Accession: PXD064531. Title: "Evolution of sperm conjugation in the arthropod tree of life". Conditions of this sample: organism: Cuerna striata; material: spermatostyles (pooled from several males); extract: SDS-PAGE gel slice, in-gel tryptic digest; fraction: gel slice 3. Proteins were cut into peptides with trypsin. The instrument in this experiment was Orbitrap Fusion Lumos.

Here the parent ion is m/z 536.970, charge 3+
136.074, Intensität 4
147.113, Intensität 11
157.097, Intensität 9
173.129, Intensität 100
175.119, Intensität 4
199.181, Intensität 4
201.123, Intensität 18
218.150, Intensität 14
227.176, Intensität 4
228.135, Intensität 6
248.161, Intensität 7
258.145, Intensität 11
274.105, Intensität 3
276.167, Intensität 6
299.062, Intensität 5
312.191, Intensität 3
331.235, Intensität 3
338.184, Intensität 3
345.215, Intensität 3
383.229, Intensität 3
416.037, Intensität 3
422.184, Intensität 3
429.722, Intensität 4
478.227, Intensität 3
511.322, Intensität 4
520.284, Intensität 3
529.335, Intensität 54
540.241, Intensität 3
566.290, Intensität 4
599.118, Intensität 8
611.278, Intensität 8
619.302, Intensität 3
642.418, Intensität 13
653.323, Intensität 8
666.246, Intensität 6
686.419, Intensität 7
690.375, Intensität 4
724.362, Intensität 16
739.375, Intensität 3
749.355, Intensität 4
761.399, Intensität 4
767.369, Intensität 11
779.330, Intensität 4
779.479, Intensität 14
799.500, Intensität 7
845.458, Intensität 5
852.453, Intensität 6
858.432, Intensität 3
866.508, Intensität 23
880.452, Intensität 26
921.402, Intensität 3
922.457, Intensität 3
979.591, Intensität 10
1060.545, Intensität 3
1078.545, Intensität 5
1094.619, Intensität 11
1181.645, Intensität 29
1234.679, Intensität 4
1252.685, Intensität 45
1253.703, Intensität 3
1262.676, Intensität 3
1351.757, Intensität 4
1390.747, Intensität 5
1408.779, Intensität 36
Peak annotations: 147.113 y1; 218.150 y2; 331.235 y3; 529.335 y5; 642.418 y6; 779.479 y7; 866.508 y8; 979.591 y9; 1094.619 y10; 1181.645 y11; 1252.685 y12; 1351.757 y13; 1408.779 y14; 201.123 b2; 258.145 b3; 511.322 y5-H2O; 1234.679 y12-H2O; 173.129 a2; 157.097 internal GV; 228.135 internal GVA; 274.105 internal ASD; 312.191 internal IPT; 338.184 internal LSH; 383.229 internal PTIA
Sequence: SIGVASDLSHIPTIAK
Chance of being right: 99%
Modifications: none
Formula: C71H121N19O23
Theoretical neutral mass: 1607.8883 Da
Precursor neutral mass: 1607.888 Da
Stretches of unproven order: S1-I2, P12-T13